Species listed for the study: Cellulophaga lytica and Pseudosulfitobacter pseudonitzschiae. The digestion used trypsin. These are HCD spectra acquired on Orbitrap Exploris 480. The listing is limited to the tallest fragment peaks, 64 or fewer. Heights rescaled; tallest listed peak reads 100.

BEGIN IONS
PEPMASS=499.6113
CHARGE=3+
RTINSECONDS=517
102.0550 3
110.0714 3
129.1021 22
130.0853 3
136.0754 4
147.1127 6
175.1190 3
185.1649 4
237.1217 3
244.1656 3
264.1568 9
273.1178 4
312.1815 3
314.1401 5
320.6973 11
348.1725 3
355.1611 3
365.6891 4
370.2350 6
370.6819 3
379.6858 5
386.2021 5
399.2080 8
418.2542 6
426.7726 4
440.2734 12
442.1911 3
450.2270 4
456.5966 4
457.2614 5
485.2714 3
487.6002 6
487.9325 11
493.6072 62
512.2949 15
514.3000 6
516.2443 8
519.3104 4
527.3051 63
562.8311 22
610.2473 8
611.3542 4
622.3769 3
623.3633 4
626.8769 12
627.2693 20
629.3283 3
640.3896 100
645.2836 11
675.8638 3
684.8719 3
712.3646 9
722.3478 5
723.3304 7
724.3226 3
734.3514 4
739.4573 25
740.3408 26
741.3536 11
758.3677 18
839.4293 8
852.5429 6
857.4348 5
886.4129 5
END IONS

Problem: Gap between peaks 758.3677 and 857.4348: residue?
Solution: The match is valine (V): gap 99.0671, residue mass 99.0684.

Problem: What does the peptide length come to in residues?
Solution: Residues: 13.

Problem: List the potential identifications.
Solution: EDKSGQLVLSHRK
Posterior probability: 0.99
Alternatives: none in contention

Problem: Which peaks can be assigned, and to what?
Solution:
102.06 a(1)
110.07 H immonium
129.10 y(1)-H2O
130.09 y(1)-NH3
147.11 y(1)
264.16 y(4)++
273.12 internal SGQ
312.18 y(5)-NH3++
314.14 b(6)-H2O++
320.70 y(5)++
355.16 b(3)-H2O
370.24 y(6)++
370.68 b(7)-H2O++
379.69 b(7)++
386.20 internal SGQL
418.25 y(11)+++
426.77 y(7)++
440.27 y(3)
442.19 b(4)-H2O
456.60 y(12)+++
493.61 p-H2O+++
519.31 y(9)++
527.31 y(4)
562.83 y(10)++
622.38 y(5)-H2O
623.36 y(5)-NH3
626.88 y(11)++
627.27 b(6)-H2O
640.39 y(5)
645.28 b(6)
675.86 b(12)++
739.46 y(6)
758.37 b(7)
839.43 b(8)-H2O
852.54 y(7)
857.43 b(8)